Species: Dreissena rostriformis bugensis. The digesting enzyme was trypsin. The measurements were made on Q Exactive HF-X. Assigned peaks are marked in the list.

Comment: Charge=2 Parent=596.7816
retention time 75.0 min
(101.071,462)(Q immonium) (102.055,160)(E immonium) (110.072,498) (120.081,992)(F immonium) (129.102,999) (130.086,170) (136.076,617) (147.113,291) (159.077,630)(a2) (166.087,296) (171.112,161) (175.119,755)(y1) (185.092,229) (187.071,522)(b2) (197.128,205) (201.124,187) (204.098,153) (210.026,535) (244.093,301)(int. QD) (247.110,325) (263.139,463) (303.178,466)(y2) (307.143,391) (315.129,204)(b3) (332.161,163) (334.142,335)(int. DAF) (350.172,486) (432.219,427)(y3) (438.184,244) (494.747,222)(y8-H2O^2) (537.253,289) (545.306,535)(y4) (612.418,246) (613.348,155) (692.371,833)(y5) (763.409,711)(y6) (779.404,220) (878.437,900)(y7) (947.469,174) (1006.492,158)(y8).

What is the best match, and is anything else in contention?
1. DAQDAFLEQR, high

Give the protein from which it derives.
Myosin VIIa (DPMN_137001, A0A9D4G100, Dreissena polymorpha), residues 720 to 729.

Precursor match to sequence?
Against the calculated m/z of 596.7833, the error is -2.8 ppm.

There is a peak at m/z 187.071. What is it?
The peak at m/z 187.071 is the ion b2, which here means the first 2 residues (DA), charge 1+.